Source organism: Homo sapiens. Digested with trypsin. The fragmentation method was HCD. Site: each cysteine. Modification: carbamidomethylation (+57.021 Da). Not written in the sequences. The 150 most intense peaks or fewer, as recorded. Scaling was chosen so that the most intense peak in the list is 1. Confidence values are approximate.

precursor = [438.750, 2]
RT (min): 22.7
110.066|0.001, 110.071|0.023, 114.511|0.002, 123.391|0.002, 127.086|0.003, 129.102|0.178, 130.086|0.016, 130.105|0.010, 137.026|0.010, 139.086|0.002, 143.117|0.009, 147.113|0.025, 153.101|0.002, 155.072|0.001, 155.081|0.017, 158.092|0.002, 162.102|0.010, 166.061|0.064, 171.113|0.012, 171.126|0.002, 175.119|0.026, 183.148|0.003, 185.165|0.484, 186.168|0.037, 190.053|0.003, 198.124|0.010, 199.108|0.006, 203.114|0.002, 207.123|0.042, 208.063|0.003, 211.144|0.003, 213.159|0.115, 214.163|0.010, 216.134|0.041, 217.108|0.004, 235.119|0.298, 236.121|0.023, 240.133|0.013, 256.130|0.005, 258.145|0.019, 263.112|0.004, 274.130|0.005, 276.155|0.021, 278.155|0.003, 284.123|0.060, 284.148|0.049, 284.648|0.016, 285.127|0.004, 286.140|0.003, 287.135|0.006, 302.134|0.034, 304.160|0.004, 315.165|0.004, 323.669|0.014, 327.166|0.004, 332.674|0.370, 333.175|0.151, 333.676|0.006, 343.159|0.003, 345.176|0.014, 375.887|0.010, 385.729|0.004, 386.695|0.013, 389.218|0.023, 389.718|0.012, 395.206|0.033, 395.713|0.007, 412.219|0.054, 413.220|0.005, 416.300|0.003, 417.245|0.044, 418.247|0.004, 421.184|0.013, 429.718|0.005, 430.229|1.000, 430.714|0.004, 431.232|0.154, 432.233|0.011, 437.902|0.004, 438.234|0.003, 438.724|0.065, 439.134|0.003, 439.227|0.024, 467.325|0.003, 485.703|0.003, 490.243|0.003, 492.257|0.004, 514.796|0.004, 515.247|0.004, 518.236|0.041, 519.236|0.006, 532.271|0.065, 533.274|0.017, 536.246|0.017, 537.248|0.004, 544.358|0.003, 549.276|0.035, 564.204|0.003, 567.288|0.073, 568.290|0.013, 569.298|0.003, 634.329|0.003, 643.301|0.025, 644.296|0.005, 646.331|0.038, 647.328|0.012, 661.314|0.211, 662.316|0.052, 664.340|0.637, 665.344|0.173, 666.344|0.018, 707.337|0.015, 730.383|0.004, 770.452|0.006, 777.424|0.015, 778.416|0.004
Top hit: VLPHPGEK
ID confidence: confident, 99%
Competing matches: -
Mods: none; From protein: Zinc finger protein 843 (ZNF843, Q8N446); Residues: 164-171; Precursor neutral mass: 875.485 Da; Order not fixed by the main ion series: P5-G6
Annotated peaks:
ion	m/z
y4	430.229
y6	664.340
a2	185.165
y6(2+)	332.674
int(PH)	235.119
y1-H2O	129.102
y6 M+1	665.344
y4 M+1	431.232
y6(2+) M+1	333.175
b2	213.159
y5	567.288
int(PGE)	284.123
y4-H2O	412.219
y5(2+)	284.148
int(PH-CO)	207.123
int(PHPGE)	518.236
y6-H2O	646.331
a2 M+1	186.168
y5-H2O	549.276
y1	147.113
immonium H	110.071
y7(2+)	389.218
int(PH) M+1	236.121
y2	276.155
y2-H2O	258.145
y6 M+2	666.344
int(PG)	155.081
y1-NH3	130.086
y5(2+) M+1	284.648
y7	777.424
y6-H2O(2+)	323.669
int(HPGE)	421.184
y5 M+1	568.290
y7(2+) M+1	389.718
y4 M+2	432.233
b2 M+1	214.163
y1-H2O M+1	130.105
y6(2+) M+2	333.676
int(PHPGE) M+1	519.236
y4-H2O M+1	413.220
int(PGE) M+1	285.127
b7	730.383
y3-H2O	315.165
y5 M+2	569.298
int(PG-CO)	127.086
int(LP)	211.144
int(LP-CO)	183.148